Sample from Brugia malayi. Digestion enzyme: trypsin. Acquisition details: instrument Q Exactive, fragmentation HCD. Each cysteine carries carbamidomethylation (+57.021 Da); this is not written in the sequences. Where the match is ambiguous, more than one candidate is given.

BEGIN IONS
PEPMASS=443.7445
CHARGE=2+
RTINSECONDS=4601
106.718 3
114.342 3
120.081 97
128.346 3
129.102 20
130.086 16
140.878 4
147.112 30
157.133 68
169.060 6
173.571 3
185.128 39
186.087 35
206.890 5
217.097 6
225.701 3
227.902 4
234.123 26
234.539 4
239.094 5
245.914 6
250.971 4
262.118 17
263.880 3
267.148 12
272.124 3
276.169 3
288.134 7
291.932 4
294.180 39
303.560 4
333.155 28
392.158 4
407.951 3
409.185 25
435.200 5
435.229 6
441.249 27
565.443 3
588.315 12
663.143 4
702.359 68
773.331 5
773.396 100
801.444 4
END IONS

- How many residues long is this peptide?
  It contains 7 residues.

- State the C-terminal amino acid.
  K, that is, lysine.

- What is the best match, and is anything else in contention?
  1) IANFFFK 0.99

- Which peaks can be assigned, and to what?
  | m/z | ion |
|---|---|
| 147.112 | y1 |
| 294.180 | y2 |
| 441.249 | y3 |
| 588.315 | y4 |
| 702.359 | y5 |
| 773.396 | y6 |
| 185.128 | b2 |
| 129.102 | y1-H2O |
| 130.086 | y1-NH3 |
| 276.169 | y2-H2O |
| 157.133 | a2 |
| 435.229 | precursor-NH3++ |
| 186.087 | internal AN |
| 234.123 | internal NF-CO |
| 262.118 | internal NF |
| 333.155 | internal ANF |
| 409.185 | internal NFF |
| 120.081 | imm F |

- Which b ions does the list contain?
  b2.

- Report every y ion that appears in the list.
  y1, y2, y3, y4, y5 and y6.